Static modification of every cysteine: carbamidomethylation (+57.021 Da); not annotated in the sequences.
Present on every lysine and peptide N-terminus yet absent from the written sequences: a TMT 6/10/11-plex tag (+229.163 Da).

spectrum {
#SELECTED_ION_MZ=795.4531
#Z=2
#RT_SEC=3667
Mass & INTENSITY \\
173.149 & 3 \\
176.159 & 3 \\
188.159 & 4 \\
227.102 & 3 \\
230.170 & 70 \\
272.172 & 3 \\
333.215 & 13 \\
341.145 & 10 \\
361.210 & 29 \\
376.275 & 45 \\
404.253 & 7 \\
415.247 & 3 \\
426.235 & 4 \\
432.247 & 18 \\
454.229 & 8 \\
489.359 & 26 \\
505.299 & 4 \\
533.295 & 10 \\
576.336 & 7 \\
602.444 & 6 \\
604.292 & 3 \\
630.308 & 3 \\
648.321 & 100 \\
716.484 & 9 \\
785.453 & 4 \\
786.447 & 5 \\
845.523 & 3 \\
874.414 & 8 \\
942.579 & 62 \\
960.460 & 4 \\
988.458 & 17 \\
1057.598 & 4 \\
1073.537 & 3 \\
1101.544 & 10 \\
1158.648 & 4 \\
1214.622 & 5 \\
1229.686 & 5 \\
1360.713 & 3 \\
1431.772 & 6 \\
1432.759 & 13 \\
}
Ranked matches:
1) MATDPENIIK	0.99
Modifications: only the fixed ones
Calculated mass: 1588.8900 Da
Precursor error: +1.0 ppm
Explained intensity: 89%
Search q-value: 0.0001
Residues whose order the peaks leave open: none
Ion assignments: internal PE = 227.10, cleaved tag = 230.17, a(1) = 333.22, internal PEN = 341.15, b(1) = 361.21, y(1) = 376.28, a(2) = 404.25, b(2) = 432.25, internal PENI = 454.23, y(2) = 489.36, a(3) = 505.30, b(3) = 533.30, y(3) = 602.44, b(4)-H2O = 630.31, b(4) = 648.32, y(4) = 716.48, parent-H2O^2+ = 786.45, y(5) = 845.52, b(6) = 874.41, y(6) = 942.58, a(7) = 960.46, b(7) = 988.46, y(7) = 1057.60, b(8) = 1101.54, y(8) = 1158.65, b(9) = 1214.62, y(9) = 1229.69

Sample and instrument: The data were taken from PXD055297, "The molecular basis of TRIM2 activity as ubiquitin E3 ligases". The study's record names Homo sapiens and Mus musculus. Conditions of this sample: method: TMT isobaric labelling, high pH reversed-phase fractionation, nanoLC-MS/MS DDA; fraction: fraction 11. Proteins were digested with trypsin. Method used for fragmentation: HCD.